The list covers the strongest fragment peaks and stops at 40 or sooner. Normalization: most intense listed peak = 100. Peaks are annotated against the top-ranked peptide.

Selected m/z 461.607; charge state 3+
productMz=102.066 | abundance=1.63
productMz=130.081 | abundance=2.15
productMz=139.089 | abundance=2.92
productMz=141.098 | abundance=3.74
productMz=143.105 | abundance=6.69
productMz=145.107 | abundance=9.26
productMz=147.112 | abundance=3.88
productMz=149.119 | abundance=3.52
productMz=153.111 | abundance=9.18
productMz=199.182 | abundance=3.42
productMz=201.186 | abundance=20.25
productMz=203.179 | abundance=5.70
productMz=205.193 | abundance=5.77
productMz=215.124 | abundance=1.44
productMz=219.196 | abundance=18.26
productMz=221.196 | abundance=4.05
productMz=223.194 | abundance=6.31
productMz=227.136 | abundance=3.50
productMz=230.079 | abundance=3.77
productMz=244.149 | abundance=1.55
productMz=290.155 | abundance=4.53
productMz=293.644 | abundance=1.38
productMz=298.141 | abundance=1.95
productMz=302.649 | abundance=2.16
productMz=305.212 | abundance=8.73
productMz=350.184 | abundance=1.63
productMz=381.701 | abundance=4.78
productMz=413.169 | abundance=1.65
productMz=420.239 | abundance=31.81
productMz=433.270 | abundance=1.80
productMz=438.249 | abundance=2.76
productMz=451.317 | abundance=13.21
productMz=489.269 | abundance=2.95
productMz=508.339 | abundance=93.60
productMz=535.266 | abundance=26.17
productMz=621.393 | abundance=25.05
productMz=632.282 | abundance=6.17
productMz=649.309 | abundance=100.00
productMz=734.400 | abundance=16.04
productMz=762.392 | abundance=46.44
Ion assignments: 305.212 [tag ion], 420.239 [b1], 451.317 [y1], 508.339 [y2], 535.266 [b2], 632.282 [b3-NH3], 649.309 [b3], 734.400 [a4], 762.392 [b4]
Leading candidate: [+304.2054]-DDNIIGK[+304.2054] (prob. 0.99)
Mods: an iTRAQ 8-plex tag on the N-terminus and an iTRAQ 8-plex tag on K7
Elemental formula: C46[13C]14H103N15[15N]2O19
Intensity explained: 67%
Precursor neutral mass: 1381.799 Da

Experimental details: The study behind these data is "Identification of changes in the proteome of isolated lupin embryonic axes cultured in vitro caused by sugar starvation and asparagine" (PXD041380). The study covers Lupinus albus and Lupinus mutabilis. Recorded for this sample: material: embryonic axes; time: 96 h in vitro culture; medium: Heller medium. Digestion of the proteins employed trypsin. Data were collected on Q Exactive.